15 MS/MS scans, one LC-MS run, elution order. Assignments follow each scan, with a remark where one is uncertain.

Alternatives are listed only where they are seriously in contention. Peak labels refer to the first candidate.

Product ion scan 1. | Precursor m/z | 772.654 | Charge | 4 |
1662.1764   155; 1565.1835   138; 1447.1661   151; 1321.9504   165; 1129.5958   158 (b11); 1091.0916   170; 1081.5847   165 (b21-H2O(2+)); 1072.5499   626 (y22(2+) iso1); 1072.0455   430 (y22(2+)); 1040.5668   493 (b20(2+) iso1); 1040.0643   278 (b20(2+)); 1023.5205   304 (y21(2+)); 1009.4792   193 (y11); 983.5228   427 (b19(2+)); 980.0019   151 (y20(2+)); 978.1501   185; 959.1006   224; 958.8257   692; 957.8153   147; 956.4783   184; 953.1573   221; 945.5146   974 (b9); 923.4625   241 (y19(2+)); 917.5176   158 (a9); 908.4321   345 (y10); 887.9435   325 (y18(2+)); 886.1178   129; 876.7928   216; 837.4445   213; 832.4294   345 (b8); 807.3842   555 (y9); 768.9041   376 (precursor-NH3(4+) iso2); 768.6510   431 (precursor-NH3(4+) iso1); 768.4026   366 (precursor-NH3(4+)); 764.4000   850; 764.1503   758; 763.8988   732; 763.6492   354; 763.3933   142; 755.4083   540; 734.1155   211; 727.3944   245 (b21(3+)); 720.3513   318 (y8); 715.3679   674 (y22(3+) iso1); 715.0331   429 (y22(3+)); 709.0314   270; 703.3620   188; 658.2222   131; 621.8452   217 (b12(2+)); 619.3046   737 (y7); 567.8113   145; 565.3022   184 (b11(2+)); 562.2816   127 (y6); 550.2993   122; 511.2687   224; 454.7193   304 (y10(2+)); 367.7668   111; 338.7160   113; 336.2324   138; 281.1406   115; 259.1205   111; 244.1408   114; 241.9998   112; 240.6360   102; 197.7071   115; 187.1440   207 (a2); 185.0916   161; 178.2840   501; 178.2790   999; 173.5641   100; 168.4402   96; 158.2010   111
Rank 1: TLGFRGEALPSIASVSHLEITTSTGEGAGTK - good
Molecular formula: C133H219N37O47; Explained intensity: 50%; Protein: DNA mismatch repair protein MutL (mutL, P49850); Position in protein: 92-122

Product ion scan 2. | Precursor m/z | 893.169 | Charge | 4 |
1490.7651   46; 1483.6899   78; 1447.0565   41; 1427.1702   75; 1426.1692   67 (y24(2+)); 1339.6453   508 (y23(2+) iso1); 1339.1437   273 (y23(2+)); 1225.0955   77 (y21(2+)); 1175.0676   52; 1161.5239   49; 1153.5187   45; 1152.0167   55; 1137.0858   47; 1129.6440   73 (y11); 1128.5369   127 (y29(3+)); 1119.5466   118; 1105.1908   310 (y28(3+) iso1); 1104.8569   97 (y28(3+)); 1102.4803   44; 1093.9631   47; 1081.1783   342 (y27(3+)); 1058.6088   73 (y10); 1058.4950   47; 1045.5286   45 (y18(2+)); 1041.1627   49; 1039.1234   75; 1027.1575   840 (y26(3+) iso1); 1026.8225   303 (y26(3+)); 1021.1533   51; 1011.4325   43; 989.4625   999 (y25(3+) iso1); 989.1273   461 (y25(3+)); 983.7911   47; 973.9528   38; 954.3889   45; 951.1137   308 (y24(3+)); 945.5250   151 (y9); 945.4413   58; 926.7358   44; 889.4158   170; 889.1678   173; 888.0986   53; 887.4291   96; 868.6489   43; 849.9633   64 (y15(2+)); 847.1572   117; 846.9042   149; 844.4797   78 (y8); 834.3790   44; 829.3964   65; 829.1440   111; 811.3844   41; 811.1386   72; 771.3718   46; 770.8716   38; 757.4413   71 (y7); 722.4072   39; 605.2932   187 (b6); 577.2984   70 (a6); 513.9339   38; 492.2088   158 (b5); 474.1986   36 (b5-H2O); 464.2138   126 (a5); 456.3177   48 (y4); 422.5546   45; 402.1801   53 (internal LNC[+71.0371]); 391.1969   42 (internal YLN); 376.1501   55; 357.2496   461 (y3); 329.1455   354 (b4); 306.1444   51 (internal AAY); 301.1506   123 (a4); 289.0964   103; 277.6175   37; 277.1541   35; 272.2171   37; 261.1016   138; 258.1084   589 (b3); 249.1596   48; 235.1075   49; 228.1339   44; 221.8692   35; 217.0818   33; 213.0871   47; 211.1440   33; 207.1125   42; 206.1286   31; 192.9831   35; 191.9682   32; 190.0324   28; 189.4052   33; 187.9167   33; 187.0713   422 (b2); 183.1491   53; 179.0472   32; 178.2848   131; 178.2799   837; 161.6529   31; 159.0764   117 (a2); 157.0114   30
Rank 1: GEAAYLNC[+71.0371]PMTEEEFDRFHEALTSAETVPLK - good
Protein: Methylenetetrahydrofolate--tRNA-(uracil-5-)-methyltransferase TrmFO (trmFO, P39815); Position in protein: 185-215

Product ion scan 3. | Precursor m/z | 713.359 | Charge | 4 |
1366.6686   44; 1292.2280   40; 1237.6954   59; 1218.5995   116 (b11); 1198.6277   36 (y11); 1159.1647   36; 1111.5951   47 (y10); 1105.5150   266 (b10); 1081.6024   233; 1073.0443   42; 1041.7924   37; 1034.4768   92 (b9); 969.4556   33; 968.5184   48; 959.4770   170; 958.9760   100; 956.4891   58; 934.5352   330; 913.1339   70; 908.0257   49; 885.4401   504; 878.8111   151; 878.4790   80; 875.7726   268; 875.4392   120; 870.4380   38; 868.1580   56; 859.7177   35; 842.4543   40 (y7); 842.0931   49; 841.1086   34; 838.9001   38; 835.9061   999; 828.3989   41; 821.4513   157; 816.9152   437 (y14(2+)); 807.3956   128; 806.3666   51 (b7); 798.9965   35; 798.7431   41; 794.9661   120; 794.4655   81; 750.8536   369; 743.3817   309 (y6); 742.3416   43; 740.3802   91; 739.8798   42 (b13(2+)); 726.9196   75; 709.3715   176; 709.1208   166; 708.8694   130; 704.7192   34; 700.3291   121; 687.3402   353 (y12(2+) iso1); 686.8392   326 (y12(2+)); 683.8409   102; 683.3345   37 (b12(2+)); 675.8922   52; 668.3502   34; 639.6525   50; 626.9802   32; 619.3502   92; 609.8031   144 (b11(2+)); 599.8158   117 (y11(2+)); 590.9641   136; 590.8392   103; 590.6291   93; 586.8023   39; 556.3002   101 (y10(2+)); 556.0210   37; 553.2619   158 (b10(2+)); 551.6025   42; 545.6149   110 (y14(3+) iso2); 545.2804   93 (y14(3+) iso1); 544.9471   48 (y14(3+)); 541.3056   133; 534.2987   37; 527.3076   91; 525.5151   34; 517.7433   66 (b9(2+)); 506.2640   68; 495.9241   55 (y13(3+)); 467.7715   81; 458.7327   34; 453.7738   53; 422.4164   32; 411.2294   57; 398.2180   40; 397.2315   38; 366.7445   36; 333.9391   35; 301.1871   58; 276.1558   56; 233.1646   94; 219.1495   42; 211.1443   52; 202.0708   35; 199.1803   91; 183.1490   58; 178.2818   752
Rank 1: DLLHDPDIDAIFIC[+71.0371]SPTAVHAQM[+15.9949]IK - good
Protein: Uncharacterized oxidoreductase YrbE (yrbE, O05389); Position in protein: 60-84

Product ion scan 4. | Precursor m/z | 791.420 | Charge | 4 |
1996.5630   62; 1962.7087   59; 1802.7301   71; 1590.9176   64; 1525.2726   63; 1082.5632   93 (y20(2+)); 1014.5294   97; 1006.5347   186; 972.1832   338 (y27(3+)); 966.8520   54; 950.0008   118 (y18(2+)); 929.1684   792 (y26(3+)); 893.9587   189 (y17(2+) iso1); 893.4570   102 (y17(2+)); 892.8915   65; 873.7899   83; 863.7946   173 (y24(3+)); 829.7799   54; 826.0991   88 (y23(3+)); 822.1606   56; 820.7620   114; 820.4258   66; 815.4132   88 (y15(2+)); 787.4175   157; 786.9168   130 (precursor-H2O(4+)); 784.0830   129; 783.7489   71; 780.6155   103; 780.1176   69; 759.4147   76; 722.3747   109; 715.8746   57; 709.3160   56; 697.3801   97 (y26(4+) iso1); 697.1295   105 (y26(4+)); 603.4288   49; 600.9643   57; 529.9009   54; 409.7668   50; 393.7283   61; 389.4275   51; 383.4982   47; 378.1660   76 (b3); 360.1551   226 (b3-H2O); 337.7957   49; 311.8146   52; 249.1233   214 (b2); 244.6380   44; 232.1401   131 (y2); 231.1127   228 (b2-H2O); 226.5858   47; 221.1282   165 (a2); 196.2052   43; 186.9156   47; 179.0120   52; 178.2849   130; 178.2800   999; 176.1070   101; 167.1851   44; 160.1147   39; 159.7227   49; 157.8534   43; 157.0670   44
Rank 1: FTEPVIQALHQLGVEAELSGRNDIVVDGR - good
Molecular formula: C138H224N40O45; Explained intensity: 45%; Protein: Lipoate-protein ligase LplJ (lplJ, O07608); Position in protein: 102-130

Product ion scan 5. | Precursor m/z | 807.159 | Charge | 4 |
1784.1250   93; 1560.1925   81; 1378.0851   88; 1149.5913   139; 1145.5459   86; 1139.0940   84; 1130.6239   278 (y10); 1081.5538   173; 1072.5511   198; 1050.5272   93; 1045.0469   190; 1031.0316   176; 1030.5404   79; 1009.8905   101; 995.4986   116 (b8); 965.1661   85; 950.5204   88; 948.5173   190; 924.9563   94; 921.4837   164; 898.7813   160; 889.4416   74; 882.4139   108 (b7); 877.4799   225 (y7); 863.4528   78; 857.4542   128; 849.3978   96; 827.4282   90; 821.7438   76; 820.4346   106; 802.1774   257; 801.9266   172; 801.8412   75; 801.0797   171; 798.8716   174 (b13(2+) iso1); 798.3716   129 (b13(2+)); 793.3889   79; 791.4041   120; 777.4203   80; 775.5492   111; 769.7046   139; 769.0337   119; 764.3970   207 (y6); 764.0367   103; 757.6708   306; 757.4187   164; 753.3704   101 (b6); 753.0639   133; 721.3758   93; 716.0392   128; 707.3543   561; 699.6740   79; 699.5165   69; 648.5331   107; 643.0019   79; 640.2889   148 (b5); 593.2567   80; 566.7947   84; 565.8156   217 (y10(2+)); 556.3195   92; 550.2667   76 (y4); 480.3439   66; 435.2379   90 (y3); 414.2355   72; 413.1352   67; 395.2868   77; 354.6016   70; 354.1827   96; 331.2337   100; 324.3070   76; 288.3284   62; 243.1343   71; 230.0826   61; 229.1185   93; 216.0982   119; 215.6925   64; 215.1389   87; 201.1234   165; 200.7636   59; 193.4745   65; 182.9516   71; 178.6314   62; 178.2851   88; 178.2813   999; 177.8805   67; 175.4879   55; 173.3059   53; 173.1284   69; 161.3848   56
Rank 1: HM(+15.99)NQILEIDEENLTATVQPGVITLDM(+15.99)IR - good
Molecular formula: C137H229N37O48S2; Explained intensity: 17%; Protein: Glycolate oxidase subunit GlcD (glcD, P94535); Position in protein: 93-120

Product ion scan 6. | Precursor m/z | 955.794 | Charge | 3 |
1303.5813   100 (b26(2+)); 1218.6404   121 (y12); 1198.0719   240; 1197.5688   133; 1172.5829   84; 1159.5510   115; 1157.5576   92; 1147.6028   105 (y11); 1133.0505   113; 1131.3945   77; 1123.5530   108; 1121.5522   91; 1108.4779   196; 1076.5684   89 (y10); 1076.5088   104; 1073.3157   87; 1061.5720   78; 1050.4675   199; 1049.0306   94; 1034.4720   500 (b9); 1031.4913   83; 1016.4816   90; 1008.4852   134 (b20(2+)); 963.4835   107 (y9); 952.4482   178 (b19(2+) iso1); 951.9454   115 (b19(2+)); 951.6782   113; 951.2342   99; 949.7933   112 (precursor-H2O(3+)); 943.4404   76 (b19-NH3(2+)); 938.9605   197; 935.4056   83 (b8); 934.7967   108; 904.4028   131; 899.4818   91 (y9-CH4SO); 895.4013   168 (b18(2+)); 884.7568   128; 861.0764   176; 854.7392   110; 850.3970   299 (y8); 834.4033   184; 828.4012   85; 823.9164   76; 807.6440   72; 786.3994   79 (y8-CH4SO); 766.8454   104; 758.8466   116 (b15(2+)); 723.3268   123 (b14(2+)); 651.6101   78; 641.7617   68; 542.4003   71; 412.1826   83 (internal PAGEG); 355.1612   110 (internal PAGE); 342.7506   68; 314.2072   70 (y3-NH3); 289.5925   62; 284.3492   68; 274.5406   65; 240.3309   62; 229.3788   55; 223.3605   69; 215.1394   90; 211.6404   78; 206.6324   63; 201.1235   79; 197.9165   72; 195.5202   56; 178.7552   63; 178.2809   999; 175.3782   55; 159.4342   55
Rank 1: RGEFMNEAVPAGEGAMAAILGM(+15.99)DAEALK - good
Molecular formula: C121H197N33O41S3; Explained intensity: 33%; Protein: Malonyl CoA-acyl carrier protein transacylase (fabD, P71019); Position in protein: 116-143

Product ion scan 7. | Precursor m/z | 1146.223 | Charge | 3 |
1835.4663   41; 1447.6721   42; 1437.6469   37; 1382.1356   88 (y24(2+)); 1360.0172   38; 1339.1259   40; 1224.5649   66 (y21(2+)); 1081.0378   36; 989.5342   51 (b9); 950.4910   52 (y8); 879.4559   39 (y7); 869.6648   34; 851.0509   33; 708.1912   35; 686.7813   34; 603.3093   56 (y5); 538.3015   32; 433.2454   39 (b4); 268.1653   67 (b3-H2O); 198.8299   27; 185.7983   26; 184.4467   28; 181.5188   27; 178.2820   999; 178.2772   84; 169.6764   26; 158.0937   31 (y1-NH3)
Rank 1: ATLFIQSEVPAHAQAGWMM[+15.9949]QC[+71.0371]VAYIGELER - speculative; ATLFIQSEVPAHAQAGWM[+15.9949]MQC[+71.0371]VAYIGELER - speculative
Same sequence; the site is what is uncertain.

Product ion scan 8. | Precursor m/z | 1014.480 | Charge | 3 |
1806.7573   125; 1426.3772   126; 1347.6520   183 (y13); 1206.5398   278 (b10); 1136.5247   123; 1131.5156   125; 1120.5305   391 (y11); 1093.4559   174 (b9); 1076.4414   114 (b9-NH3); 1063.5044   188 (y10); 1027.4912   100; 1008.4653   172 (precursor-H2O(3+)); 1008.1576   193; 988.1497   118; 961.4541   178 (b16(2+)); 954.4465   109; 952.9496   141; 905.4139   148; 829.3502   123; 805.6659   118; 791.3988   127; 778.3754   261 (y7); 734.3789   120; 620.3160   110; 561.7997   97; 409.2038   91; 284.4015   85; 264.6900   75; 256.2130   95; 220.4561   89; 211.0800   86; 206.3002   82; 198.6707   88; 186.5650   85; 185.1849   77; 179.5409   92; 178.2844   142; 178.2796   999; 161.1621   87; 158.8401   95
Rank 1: QHDFSSYDLILM(+15.99)DLNLGGEVNGMELSK - tentative

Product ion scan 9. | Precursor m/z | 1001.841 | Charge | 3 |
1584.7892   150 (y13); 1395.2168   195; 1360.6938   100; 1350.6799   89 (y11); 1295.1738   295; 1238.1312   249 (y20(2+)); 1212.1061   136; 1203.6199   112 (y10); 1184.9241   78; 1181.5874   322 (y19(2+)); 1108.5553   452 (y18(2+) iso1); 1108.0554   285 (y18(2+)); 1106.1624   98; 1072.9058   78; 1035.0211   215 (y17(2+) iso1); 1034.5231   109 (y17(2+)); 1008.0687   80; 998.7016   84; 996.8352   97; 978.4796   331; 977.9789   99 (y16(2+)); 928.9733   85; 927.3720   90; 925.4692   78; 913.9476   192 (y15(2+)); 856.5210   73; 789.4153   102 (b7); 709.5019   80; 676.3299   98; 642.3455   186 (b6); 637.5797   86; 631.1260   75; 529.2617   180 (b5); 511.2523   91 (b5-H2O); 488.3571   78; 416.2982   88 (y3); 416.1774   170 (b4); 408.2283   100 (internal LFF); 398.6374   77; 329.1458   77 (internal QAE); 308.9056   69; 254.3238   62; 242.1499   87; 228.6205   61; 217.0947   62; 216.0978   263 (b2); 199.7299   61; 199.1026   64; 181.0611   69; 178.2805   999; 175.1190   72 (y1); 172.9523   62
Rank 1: SQAEILFFLQNQSFFTEEEEAVLKR - firm
Molecular formula: C137H207N33O43; Explained intensity: 47%; Protein: Mini-ribonuclease 3 (mrnC, O31418); Position in protein: 57-81

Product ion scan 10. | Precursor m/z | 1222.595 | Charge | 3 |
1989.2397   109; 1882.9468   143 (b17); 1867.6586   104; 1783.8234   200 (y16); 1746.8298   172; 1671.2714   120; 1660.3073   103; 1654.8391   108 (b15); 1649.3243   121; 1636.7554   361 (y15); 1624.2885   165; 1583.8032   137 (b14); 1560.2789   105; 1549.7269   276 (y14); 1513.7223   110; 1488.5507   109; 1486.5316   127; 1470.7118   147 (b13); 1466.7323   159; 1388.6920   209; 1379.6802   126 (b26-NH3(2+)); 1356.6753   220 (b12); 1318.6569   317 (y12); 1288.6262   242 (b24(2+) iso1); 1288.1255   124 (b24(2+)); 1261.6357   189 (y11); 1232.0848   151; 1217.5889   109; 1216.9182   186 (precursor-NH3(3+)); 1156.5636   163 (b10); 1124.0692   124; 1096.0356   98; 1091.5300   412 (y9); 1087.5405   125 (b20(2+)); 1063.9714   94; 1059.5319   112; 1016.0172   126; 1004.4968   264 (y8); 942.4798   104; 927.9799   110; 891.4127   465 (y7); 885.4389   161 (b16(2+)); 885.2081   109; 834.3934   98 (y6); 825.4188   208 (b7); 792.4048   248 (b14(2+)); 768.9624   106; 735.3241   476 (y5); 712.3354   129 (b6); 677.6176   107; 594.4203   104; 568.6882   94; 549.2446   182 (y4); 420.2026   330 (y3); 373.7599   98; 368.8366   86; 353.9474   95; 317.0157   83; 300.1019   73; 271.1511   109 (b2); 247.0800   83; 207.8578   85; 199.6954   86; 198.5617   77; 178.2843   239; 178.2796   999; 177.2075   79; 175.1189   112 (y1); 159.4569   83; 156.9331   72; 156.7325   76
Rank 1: NRPNTELTTESINIADLFSGC[+71.0371]GGLSLGVWEAC[+71.0371]R - good
Protein: Type II methyltransferase M1.BsuMI (ydiO, O34939); Position in protein: 73-105

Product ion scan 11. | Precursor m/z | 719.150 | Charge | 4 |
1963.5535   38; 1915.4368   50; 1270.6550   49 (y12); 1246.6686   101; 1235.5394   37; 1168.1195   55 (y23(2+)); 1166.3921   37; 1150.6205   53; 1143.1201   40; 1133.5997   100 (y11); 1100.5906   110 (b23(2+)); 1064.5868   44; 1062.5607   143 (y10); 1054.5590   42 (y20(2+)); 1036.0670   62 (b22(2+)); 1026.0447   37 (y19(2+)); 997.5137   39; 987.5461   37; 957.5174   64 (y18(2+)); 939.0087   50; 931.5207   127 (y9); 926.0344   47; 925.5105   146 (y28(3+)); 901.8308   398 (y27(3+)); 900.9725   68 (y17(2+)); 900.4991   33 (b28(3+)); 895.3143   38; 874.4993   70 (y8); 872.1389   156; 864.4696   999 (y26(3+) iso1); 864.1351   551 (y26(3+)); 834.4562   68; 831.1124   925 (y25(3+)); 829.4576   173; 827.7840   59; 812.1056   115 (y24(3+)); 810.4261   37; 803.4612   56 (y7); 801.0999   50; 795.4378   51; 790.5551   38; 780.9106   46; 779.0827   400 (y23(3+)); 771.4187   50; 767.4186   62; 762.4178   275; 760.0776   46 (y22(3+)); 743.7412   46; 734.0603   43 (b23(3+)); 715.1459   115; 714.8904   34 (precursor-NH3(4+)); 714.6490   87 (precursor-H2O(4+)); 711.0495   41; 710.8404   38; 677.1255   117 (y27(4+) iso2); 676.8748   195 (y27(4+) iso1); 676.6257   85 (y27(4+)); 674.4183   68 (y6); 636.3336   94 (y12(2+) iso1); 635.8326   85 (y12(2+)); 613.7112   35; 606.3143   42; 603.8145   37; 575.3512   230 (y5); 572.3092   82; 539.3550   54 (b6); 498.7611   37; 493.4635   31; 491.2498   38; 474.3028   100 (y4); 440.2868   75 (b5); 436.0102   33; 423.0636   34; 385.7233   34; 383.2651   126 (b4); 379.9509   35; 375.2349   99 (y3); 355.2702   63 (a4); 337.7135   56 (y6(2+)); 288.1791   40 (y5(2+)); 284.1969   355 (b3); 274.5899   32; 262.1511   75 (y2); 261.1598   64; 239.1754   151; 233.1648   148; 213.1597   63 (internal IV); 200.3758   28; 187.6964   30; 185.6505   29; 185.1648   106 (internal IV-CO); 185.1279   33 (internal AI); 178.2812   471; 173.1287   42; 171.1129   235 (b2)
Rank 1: VAIVGVGGLGHLAIQFAHAMGAEVTVLSR - firm
Molecular formula: C129H213N37O35S; Explained intensity: 68%; Protein: Probable formaldehyde dehydrogenase AdhA (adhA, C0SPA5); Position in protein: 181-209

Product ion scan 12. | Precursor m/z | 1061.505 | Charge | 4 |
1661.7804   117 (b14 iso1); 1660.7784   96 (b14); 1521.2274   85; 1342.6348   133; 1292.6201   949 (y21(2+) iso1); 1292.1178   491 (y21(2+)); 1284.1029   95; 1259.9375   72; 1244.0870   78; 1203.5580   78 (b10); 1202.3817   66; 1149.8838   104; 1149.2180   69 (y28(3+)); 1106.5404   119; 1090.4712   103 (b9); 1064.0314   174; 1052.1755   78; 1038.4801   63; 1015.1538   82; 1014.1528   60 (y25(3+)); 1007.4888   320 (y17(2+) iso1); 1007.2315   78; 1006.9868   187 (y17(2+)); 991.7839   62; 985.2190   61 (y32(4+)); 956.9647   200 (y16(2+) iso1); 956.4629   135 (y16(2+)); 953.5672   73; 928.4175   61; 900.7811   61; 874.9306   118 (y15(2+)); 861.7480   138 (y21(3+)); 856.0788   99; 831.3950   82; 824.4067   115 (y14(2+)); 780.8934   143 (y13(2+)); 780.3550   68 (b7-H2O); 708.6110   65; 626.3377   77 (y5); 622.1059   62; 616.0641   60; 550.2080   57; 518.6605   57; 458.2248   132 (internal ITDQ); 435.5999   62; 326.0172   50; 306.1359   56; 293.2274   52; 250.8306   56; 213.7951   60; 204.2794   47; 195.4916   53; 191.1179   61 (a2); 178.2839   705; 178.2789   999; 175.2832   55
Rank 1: AFSYETVEYITDQLPC[+71.0371]WLTYTSPETHEIIDSNLHR - good
Protein: tRNA uridine 5-carboxymethylaminomethyl modification enzyme MnmG (mnmG, P25812); Position in protein: 227-261

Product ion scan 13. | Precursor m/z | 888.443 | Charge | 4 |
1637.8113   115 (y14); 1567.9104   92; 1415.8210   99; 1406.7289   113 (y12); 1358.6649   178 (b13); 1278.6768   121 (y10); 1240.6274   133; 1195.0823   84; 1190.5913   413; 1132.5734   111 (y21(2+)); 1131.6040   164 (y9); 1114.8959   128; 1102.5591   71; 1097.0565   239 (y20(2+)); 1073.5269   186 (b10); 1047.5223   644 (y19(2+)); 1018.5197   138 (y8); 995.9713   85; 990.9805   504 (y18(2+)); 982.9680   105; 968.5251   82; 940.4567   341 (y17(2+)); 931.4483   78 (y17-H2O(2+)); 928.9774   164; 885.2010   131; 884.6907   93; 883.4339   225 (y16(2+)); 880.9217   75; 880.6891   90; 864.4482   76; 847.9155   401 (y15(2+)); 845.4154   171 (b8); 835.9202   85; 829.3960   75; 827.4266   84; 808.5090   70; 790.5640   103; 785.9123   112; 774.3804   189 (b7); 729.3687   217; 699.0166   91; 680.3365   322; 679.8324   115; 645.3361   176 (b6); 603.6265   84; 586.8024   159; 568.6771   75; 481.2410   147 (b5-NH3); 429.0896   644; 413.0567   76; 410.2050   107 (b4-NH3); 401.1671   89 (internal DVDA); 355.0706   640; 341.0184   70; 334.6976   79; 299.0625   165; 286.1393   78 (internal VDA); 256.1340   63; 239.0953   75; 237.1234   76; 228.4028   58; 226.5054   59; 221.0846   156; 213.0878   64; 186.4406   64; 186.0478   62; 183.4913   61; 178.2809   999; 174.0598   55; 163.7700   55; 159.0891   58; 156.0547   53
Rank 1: QNIAAFEALDVDAVITNAGGC[+71.0371]GAFLTEYDHLLK - good
Protein: Probable glycolate oxidase iron-sulfur subunit (glcF, P94534); Position in protein: 256-288

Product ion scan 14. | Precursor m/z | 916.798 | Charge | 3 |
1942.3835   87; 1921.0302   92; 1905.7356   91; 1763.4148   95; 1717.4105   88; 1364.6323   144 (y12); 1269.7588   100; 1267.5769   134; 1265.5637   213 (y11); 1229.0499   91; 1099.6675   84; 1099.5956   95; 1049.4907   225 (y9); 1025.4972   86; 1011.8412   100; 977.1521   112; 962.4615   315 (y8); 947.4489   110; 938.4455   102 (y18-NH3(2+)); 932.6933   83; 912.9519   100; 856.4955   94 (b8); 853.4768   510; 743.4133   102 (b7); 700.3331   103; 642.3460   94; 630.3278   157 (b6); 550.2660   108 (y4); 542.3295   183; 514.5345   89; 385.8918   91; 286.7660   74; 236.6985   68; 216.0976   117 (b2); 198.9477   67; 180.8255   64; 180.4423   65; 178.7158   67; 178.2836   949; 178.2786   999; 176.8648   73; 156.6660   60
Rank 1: NTAMLVILAESAAVVSESPSDLC[+71.0371]QTK - good
Protein: Competence protein ComFB (comFB, P39146); Position in protein: 66-91

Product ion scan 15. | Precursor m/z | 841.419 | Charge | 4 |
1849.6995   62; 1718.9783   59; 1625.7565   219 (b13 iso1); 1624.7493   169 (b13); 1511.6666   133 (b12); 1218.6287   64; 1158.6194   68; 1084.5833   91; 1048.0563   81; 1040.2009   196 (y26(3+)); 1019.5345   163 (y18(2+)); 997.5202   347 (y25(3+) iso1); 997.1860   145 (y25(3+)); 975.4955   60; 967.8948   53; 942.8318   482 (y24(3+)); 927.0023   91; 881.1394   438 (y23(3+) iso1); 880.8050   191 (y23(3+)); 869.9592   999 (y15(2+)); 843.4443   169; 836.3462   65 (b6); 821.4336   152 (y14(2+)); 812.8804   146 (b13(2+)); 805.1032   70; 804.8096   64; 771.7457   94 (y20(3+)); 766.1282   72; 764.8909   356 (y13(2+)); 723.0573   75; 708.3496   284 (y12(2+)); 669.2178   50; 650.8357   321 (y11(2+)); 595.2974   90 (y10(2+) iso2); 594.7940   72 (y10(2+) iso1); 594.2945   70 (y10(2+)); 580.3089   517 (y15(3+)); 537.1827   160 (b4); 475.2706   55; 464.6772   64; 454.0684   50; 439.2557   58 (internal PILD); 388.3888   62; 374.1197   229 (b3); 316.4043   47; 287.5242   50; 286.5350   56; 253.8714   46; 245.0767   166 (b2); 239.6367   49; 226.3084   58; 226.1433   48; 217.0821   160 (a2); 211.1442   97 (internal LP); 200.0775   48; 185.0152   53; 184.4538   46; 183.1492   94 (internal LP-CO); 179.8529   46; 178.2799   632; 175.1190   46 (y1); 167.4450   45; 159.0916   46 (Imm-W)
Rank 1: DEEYWLDVFKGELPILDLPADFERPAER - firm
Molecular formula: C155H228N36O48; Explained intensity: 72%; Protein: Surfactin synthase subunit 2 (srfAB, Q04747); Position in protein: 1230-1257

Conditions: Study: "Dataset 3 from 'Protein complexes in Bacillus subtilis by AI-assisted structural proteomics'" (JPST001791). Sample from Bacillus subtilis subsp. subtilis str. 168. In-cell crosslinking mass spectrometry with the cleavable crosslinker DSSO was used to map protein-protein interactions in Bacillus subtilis. For this dataset the soluble proteome of crosslinked cells was separated by protein size exclusion chromatography into pools, each digested, with crosslinked peptides enriched and fractionated by cation exchange and peptide size exclusion chromatography before LC-MS; results were used to validate AlphaFold-Multimer models. The sample: strain: 168; material: cells, soluble proteome; treatment: in-cell crosslinking with DSSO; extract: crosslinked peptides enriched by cation exchange and size exclusion chromatography. The proteins had been digested by trypsin. MS/MS acquired on Orbitrap Fusion Lumos.